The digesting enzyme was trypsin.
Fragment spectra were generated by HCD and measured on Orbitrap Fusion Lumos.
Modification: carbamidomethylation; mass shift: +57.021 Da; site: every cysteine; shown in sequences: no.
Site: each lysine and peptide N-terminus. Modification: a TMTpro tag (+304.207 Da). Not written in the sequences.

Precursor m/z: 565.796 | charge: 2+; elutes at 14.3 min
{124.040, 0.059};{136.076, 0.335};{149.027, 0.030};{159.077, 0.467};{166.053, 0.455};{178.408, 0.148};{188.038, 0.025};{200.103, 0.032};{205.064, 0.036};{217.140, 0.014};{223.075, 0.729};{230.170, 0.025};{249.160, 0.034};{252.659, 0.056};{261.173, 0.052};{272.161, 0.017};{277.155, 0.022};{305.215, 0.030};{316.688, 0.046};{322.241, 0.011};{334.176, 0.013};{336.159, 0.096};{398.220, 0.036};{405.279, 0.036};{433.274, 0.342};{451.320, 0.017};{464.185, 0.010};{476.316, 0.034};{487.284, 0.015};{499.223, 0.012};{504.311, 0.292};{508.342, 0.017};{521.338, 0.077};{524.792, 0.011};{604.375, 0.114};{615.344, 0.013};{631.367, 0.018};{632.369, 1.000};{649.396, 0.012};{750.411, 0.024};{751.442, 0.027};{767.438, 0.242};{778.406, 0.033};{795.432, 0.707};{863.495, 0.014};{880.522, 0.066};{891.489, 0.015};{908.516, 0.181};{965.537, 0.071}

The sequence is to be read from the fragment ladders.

Precursor m/z 565.796, charge 2+, neutral mass 1129.577 Da.

y series, read from the C-terminus, starting from water plus a proton (19.018):
y1 166.053: +147.035 = M(+15.99)
y2 223.075: +57.022 = G
y3 336.159: +113.084 = L/I
y4 499.223: +163.064 = Y
Last y ion to whole peptide (MH+): 631.36 = residues not identified by this step

b series, read from the N-terminus, starting from a proton (1.007):
b1 433.274: +432.267 = Q with the terminal +304.21
b2 504.311: +71.037 = A
b3 632.369: +128.058 = Q
b4 795.432: +163.063 = Y
b5 908.516: +113.084 = L/I
b6 965.537: +57.021 = G
Last b ion to whole peptide (MH+, less water): 147.04 = M(+15.99)

The matched sequence, QAQYLGM(+15.99), has a theoretical mass of 1129.576 Da. The steps do not tell L from I, so the letters chosen there are not shown by the ladders.

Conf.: 99%
Annotation: [(632.369, "b3"), (223.075, "y2"), (795.432, "b4"), (159.077, "y2-64"), (166.053, "y1"), (433.274, "b1"), (136.076, "imm(Y)"), (504.311, "b2"), (767.438, "a4"), (908.516, "b5"), (604.375, "a3"), (336.159, "y3"), (965.537, "b6"), (880.522, "a5"), (405.279, "a1"), (205.064, "y2-18"), (249.160, "int. YL-28"), (476.316, "a2"), (778.406, "b4-17"), (200.103, "int. AQ"), (305.215, "whole tag"), (277.155, "int. YL"), (272.161, "y3-64"), (487.284, "b2-17"), (891.489, "b5-17"), (334.176, "int. YLG"), (615.344, "b3-17"), (499.223, "y4")]